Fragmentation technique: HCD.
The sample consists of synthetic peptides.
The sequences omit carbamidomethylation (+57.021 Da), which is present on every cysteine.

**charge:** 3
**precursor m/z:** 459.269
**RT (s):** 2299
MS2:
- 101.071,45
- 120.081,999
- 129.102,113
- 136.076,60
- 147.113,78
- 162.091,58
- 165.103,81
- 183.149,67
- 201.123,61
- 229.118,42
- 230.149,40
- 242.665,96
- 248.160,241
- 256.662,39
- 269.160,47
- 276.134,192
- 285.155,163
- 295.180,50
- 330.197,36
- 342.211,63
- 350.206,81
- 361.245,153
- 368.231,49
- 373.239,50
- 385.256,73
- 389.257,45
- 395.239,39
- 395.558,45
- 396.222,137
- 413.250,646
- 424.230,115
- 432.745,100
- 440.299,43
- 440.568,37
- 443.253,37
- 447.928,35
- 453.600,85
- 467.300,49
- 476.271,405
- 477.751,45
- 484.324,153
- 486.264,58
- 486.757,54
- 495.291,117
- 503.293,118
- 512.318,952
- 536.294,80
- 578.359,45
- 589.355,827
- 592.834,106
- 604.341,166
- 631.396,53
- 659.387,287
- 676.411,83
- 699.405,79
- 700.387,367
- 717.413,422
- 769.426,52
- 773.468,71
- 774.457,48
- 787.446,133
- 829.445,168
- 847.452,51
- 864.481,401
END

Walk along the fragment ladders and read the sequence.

Precursor m/z 459.269 at 3+ works out to 1374.785 Da neutral mass.

Starting from water plus a proton (19.018), the y series reads from the C-terminus:
y1 147.113: +128.095 = K
y2 248.160: +101.047 = T
y3 361.245: +113.085 = L/I
y4 476.271: +115.026 = D
y5 589.355: +113.084 = L/I
y6 717.413: +128.058 = Q
y7 864.481: +147.068 = F
MH+ - last y ion: 511.31 = residues left unassigned

The b-ion series, read from the N-terminus, with a start of 1.007 (one proton):
b(n) 342.211: +341.204 = residues left unassigned
b(n) 413.250: +71.039 = A
b(n) 512.318: +99.068 = V
b(n) 659.387: +147.069 = F
b(n) 787.446: +128.059 = Q

What the steps support is (341.204 Da)AVFQLDLTK; they leave the rest open. Each L may be isoleucine.

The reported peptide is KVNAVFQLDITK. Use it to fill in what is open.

KVN weighs 341.206, for the gap of 341.204.
The whole peptide comes to 1374.787 Da, against 1374.785 measured.

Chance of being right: 99%
Marked peaks: y(1) (147.113) | y(2) (248.160) | y(3) (361.245) | y(4) (476.271) | y(5) (589.355) | y(5)²⁺ (295.180) | y(6) (717.413) | y(7) (864.481) | y(7)²⁺ (432.745) | b(3) (342.211) | b(4) (413.250) | b(5) (512.318) | b(5)²⁺ (256.662) | b(6) (659.387) | b(6)²⁺ (330.197) | b(7) (787.446) | y(1)-H2O (129.102) | y(2)-H2O (230.149) | y(6)-H2O (699.405) | y(6)-NH3 (700.387) | y(6)-H2O²⁺ (350.206) | y(7)-NH3 (847.452) | y(7)-NH3²⁺ (424.230) | b(4)-H2O (395.239) | b(4)-NH3 (396.222) | b(5)-NH3 (495.291) | a(4) (385.256) | a(5) (484.324) | a(6) (631.396) | int(LD-CO) (201.123) | int(LD) (229.118) | int(FQ) (276.134) | int(VNA) (285.155) | int(LDIT) (443.253) | imm. Q (101.071) | imm. F (120.081)